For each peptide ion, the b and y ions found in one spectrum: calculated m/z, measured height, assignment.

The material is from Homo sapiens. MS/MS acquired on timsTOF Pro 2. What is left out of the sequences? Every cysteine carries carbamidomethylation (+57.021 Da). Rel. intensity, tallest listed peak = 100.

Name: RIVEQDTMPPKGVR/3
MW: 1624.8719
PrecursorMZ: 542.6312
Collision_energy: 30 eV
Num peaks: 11
327.208 14 y6²⁺
369.261 67 b3
498.303 59 b4
500.766 18 y9²⁺
535.769 70 b9²⁺
556.357 30 y5
626.362 12 b5
653.409 100 y6
784.450 30 y7
1128.583 43 y10
1257.626 14 y11

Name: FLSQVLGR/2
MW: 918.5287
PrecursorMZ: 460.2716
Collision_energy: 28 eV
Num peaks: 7
261.160 17 b2
345.224 5 y3
348.192 17 b3
444.293 22 y4
572.352 12 y5
659.383 100 y6
772.468 7 y7

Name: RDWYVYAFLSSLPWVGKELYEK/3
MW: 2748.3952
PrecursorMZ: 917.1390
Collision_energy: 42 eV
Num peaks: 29
276.155 43 y2
311.143 53 b4²⁺
439.219 33 y3
442.208 24 b6²⁺
477.727 24 b7²⁺
551.261 78 b8²⁺
576.308 36 y9²⁺
607.803 22 b9²⁺
624.835 100 y10²⁺
651.319 29 b10²⁺
681.377 52 y11²⁺
720.346 10 b5
724.893 10 y12²⁺
809.440 10 y6
866.462 39 y7
883.410 46 b6
898.485 10 y15²⁺
954.447 33 b7
965.530 37 y8
970.988 44 b16²⁺
1101.515 78 b8
1151.609 38 y9
1214.599 10 b9
1248.662 61 y10
1301.631 10 b10
1361.746 10 y11
1501.747 12 b12
1535.810 10 y13
1648.895 38 y14

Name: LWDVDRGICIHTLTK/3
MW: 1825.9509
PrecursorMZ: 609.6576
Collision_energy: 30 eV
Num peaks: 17
248.160 42 y2
300.171 13 b2
361.245 12 y3
415.198 91 b3
462.292 78 y4
558.269 65 b9²⁺
599.351 34 y5
599.840 63 y10²⁺
657.353 85 y11²⁺
706.888 63 y12²⁺
712.435 15 y6
733.864 13 b12²⁺
764.401 36 y13²⁺
785.394 42 b6
857.441 100 y14²⁺
955.500 66 b8
1115.530 29 b9

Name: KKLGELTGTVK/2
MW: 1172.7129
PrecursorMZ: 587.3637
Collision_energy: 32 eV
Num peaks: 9
257.197 84 b2
370.281 100 b3
505.298 51 y5
556.345 27 b5
618.382 75 y6
747.425 53 y7
804.446 69 y8
917.530 27 y9
1027.615 27 b10

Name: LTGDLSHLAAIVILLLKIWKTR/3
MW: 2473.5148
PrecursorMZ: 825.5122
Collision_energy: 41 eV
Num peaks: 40
352.216 73 y5²⁺
387.187 31 b4
404.262 54 y3
416.264 24 y6²⁺
454.745 23 b9²⁺
472.806 26 y7²⁺
490.264 31 b10²⁺
500.271 10 b5
529.348 73 y8²⁺
546.806 70 b11²⁺
585.890 52 y9²⁺
587.304 49 b6
590.341 13 y4
596.340 23 b12²⁺
642.432 37 y10²⁺
652.882 51 b13²⁺
703.425 64 y5
709.424 40 b14²⁺
724.362 92 b7
784.027 31 y13²⁺
819.545 32 y14²⁺
831.520 95 y6
837.446 11 b8
876.087 21 y15²⁺
908.484 24 b9
944.604 56 y7
944.617 100 y16²⁺
979.521 40 b10
1057.688 28 y8
1092.605 11 b11
1102.188 71 y19²⁺
1130.699 42 y20²⁺
1170.772 43 y9
1191.673 37 b12
1283.856 25 y10
1304.757 12 b13
1382.925 12 y11
1417.841 10 b14
1496.009 25 y12
1530.925 10 b15

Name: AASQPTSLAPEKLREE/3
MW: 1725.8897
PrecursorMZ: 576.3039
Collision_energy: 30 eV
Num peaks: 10
450.743 100 y7²⁺
546.288 64 y4
586.320 51 y10²⁺
674.383 11 y5
685.370 22 y12²⁺
792.915 73 y14²⁺
900.479 22 y7
971.516 62 y8
1171.632 11 y10
1272.679 39 y11

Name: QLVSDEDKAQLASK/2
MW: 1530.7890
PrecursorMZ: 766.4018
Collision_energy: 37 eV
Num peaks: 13
242.150 44 b2
305.182 46 y3
341.218 97 b3
418.266 78 y4
543.277 35 b5
546.325 100 y5
745.457 68 y7
860.484 17 y8
1104.553 84 y10
1114.537 57 b10
1191.585 16 y11
1290.654 44 y12
1298.659 89 b12

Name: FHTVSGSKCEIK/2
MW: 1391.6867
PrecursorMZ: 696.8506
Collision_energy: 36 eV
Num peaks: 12
260.197 100 y2
285.135 100 b2
386.182 52 b3
485.251 45 b4
549.270 88 y4
572.283 24 b5
716.336 17 b7
821.419 19 y7
908.451 38 y8
1007.519 38 y9
1108.567 69 y10
1133.504 76 b10

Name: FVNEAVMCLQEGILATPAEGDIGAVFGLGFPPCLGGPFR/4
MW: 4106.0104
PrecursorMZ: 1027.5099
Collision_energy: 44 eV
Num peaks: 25
403.703 33 y7²⁺
490.230 19 b4
500.755 95 y9²⁺
533.283 41 y5
561.267 50 b5
574.289 16 y10²⁺
646.367 23 y6
660.335 44 b6
791.376 16 b7
903.451 55 y8
931.493 76 y18²⁺
989.006 31 y19²⁺
1000.503 100 y9
1017.517 16 y20²⁺
1064.490 33 b9
1147.572 9 y10
1166.083 33 y23²⁺
1192.549 18 b10
1204.593 32 y11
1216.607 19 y24²⁺
1252.126 45 y25²⁺
1317.677 9 y12
1321.592 19 b11
1378.613 33 b12
1521.767 19 y14

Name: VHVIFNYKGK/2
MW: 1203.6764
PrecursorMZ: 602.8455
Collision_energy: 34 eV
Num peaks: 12
204.134 63 y2
237.135 53 b2
332.229 100 y3
336.203 42 b3
449.287 33 b4
495.293 57 y4
596.355 28 b5
609.336 61 y5
756.404 23 y6
869.488 72 y7
873.462 28 b7
968.556 42 y8

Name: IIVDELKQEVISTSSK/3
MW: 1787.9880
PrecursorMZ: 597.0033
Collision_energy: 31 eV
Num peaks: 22
234.145 38 y2
321.177 35 y3
326.244 32 b3
422.225 35 y4
509.257 93 y5
553.806 19 y10²⁺
570.313 8 b5
610.348 79 y11²⁺
622.341 58 y6
674.870 58 y12²⁺
721.409 27 y7
732.383 40 y13²⁺
781.917 100 y14²⁺
838.459 39 y15²⁺
850.452 20 y8
939.551 17 b8
978.510 42 y9
1068.594 8 b9
1106.605 44 y10
1167.662 8 b10
1219.689 18 y11
1463.759 9 y13

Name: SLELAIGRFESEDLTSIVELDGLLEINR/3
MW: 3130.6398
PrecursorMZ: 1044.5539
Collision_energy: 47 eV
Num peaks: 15
402.246 37 y3
443.250 46 b4
531.289 100 y4
627.371 66 b6
644.373 34 y5
724.357 18 b13²⁺
814.478 16 y7
840.494 37 b8
929.505 39 y8
1042.589 70 y9
1171.632 58 y10
1188.102 18 b22²⁺
1203.637 16 b11
1253.145 16 y22²⁺
1270.700 36 y11

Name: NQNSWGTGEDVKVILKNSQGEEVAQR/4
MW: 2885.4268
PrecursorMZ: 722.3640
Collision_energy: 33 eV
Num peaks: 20
243.109 60 b2
374.215 87 y3
444.184 39 b4
473.283 90 y4
602.326 61 y5
623.313 24 y11²⁺
679.855 71 y12²⁺
708.331 92 b13²⁺
731.368 39 y6
785.931 37 y14²⁺
788.390 48 y7
849.979 52 y15²⁺
899.513 68 y16²⁺
942.484 79 b17²⁺
1003.480 40 y9
1050.058 98 y19²⁺
1117.523 45 y10
1129.093 24 y21²⁺
1207.583 100 b22²⁺
1358.702 16 y12